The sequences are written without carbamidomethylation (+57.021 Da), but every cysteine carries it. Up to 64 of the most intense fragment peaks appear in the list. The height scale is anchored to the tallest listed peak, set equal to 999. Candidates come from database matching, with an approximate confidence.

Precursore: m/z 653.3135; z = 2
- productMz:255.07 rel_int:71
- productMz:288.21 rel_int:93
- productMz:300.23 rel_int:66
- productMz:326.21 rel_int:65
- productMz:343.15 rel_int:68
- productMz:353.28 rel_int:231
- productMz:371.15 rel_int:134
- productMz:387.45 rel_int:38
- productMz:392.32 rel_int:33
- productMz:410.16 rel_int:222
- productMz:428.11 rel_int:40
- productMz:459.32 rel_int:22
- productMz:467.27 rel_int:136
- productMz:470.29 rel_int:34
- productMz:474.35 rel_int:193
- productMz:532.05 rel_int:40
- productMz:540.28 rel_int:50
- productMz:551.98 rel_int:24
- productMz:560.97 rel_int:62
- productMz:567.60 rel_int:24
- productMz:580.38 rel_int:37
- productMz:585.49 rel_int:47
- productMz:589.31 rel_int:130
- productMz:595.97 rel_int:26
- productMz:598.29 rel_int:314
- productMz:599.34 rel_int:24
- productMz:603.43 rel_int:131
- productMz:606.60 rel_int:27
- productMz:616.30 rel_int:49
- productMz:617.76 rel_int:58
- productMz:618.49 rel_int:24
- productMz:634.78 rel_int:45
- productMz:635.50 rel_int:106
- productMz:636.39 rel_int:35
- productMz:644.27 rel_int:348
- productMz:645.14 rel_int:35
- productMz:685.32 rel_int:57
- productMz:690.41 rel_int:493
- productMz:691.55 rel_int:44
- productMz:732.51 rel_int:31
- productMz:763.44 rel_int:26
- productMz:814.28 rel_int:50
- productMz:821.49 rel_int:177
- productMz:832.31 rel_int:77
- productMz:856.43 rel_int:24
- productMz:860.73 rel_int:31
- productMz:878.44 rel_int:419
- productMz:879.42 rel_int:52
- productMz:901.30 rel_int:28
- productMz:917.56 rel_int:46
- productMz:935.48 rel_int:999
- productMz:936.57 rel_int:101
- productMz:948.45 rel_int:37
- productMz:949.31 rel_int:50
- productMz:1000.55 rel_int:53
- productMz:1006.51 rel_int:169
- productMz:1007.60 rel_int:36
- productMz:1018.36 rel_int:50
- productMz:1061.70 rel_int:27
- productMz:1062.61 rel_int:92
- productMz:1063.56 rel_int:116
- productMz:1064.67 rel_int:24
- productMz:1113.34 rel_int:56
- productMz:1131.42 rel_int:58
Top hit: AGGGGAGGMSESVLR
ID confidence: 99%
Formula: C51H88N18O20S; Precursor error: -1.4 ppm; Explained intensity: 78%; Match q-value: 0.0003; Taxon: Oryza sativa; Neutral mass: 1304.612 Da; Residues whose order the peaks leave open: A1-G2, S12-V13, L14-R15
Ion assignments:
y2 +LR 288.21
y4 +SV 474.35
y5 +E 603.43
y6 +S 690.41
y7 +M 821.49
y8 +G 878.44
y9 +G 935.48
y10 +A 1006.51
y11 +G 1063.56
y13 2+ +GG 589.31
b5 300.23
b6 +A 371.15
b9 +GGM 616.30
b11 +SE 832.31
b13 +SV 1018.36
y9-H2O 917.56
b6-H2O 353.28
b7-H2O 410.16
b8-H2O 467.27
b9-H2O 598.29
b10-H2O 685.32
b11-H2O 814.28
b12-H2O 901.30
a6 343.15
p-H2O 2+ 644.27
b9-H2O iso1 599.34
y6 iso1 691.55
y8 iso1 879.42
y9 iso1 936.57
y10 iso1 1007.60
y11 iso1 1064.67

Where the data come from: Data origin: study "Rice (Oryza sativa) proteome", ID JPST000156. The sample was taken from Oryza sativa. Experimental condition: material: undifferentiated cultured cells; extract: tryptic digest. The protease used was trypsin. Acquisition instrument: LTQ Orbitrap. MS2 resolution: low (0.5 m/z tolerance).